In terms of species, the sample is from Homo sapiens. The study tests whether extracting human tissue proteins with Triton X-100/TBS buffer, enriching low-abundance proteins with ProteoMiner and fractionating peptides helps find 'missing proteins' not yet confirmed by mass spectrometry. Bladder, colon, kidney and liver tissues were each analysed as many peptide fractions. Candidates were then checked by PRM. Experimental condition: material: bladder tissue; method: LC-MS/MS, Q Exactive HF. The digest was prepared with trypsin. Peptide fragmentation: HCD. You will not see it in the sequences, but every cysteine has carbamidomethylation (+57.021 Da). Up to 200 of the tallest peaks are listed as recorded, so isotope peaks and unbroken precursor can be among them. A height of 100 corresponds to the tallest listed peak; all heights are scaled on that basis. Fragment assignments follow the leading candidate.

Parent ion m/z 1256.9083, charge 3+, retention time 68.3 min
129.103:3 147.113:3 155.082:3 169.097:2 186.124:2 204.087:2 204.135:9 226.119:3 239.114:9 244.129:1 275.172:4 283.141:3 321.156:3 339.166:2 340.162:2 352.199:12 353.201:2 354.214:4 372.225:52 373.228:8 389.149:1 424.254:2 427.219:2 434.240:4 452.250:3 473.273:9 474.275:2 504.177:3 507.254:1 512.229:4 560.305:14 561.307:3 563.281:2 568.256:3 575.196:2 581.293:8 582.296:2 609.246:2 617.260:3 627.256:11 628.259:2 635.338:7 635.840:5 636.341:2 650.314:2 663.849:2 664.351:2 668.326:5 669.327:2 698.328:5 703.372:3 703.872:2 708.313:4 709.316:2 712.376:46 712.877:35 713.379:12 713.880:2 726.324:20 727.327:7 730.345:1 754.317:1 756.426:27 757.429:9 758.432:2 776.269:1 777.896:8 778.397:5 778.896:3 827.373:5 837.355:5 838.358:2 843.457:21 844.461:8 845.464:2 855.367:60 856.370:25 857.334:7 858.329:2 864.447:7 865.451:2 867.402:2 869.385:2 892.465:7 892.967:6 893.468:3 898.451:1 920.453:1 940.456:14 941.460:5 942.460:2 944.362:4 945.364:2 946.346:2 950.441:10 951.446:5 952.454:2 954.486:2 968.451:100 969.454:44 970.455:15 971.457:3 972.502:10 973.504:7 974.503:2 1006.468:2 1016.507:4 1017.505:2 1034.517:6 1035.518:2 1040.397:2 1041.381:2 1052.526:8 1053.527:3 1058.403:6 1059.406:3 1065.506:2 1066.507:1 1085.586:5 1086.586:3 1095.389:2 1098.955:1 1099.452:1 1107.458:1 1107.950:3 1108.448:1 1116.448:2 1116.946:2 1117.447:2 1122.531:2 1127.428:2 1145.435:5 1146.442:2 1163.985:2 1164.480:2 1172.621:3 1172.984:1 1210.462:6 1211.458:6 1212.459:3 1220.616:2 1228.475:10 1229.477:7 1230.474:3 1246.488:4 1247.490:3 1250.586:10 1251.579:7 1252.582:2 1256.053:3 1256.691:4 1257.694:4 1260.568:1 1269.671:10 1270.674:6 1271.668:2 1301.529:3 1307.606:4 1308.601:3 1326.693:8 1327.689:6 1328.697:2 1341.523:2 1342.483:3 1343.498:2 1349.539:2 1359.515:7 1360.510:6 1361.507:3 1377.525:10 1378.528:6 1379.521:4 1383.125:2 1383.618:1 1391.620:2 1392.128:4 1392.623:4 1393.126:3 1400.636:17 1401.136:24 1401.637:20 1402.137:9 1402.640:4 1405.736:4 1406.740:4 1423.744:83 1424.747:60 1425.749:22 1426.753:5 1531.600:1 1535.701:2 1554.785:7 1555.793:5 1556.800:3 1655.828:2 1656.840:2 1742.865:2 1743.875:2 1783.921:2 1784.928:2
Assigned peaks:
- 968.451: b8
- 1423.744: y15
- 855.367: b7
- 1424.747: y15+i
- 372.225: y4
- 712.376: y15^2
- 969.454: b8+i
- 712.877: y15^2+i
- 756.426: y8
- 856.370: b7+i
- 1401.136: y28^2+i
- 1425.749: y15+2i
- 843.457: y9
- 726.324: b6
- 1401.637: y28^2+2i
- 1400.636: y28^2
- 970.455: b8+2i
- 940.456: a8
- 560.305: y6
- 713.379: y15^2+2i
- 352.199: b3
- 627.256: b5
- 1250.586: b11
- 972.502: y10
- 1269.671: y13
- 950.441: b8-H2O
- 204.135: y2
- 473.273: y5
- 239.114: b2
- 1402.137: y28^2+3i
- 757.429: y8+i
- 844.461: y9+i
- 373.228: y4+i
- 1326.693: y14
- 777.896: y16^2
- 581.293: internal PGPSLE
- 1554.785: y16
- 635.338: y13^2
- 727.327: b6+i
- 973.504: y10+i
- 1251.579: b11+i
- 1270.674: y13+i
- 1327.689: y14+i
- 778.397: y16^2+i
- 698.328: a6
- 941.460: a8+i
- 951.446: b8-H2O+i
- 635.840: y13^2+i
- 1085.586: y11
- 1426.753: y15+3i
- 1555.793: y16+i
- 837.355: b7-H2O
- 827.373: a7
- 512.229: b4
- 1392.623: y28-H2O^2+2i
- 1392.128: y28-H2O^2+i
- 1307.606: b12
- 1405.736: y15-H2O
- 275.172: y3
- 354.214: y4-H2O
- 708.313: b6-H2O
- 1406.740: y15-H2O+i
- 561.307: y6+i
- 129.103: y1-H2O
- 283.141: internal PGQ
- 971.457: b8+3i
- 1086.586: y11+i
- 568.256: internal PGQGPM
- 1172.621: y12
- 1308.601: b12+i
- 452.250: internal PGPSL
- 1556.800: y16+2i
- 147.113: y1
- 703.372: y15-H2O^2
- 778.896: y16^2+2i
- 1393.126: y28-H2O^2+3i
- 1107.950: b20^2+i
- 226.119: internal PAG
- 155.082: internal PG
- 504.177: internal CDVE
- 628.259: b5+i
- 1252.582: b11+2i
- 1743.875: y18+i
- 1655.828: y17
- 1391.620: y28-H2O^2
- 713.880: y15^2+3i
- 186.124: y2-H2O
- 339.166: internal PGPS
- 758.432: y8+2i
- 1271.668: y13+2i
- 474.275: y5+i
- 609.246: b5-H2O
- 340.162: internal PGQG
- 1065.506: b9
- 582.296: internal PGPSLE+i
- 1164.480: b21-H2O^2+i
- 1328.697: y14+2i
- 838.358: b7-H2O+i
- 1535.701: b14
- 663.849: y14^2
- 952.454: b8-H2O+2i
- 974.503: y10+2i
- 1742.865: y18
- 1656.840: y17+i
- 703.872: y15-H2O^2+i
- 1163.985: b21-H2O^2
- 845.464: y9+2i
- 427.219: internal PSLE
- 1122.531: b10
- 954.486: y10-H2O
- 353.201: b3+i
- 169.097: internal PA
- 664.351: y14^2+i
- 709.316: b6-H2O+i
- 942.460: a8+2i
- 636.341: y13^2+2i
- 1107.458: b20^2
- 1099.452: b20-NH3^2+i
- 1098.955: b20-NH3^2
- 1108.448: b20^2+2i
- 1172.984: b21^2
- 1066.507: b9+i
- 920.453: y19-NH3^2
- 389.149: internal LCD
Hits: {"THLCDVEIPGQGPMCESNSTMPGPSLESPVSTPAGK at M+1": "good, 90%"}
Mods: only the fixed ones | Calculated monoisotopic mass: 3766.6947 Da | Neutral mass: 3767.703 Da (M+1 peak) | Residues the ladder does not order: T1-H2, P13-M14, C15-N18, P29-V30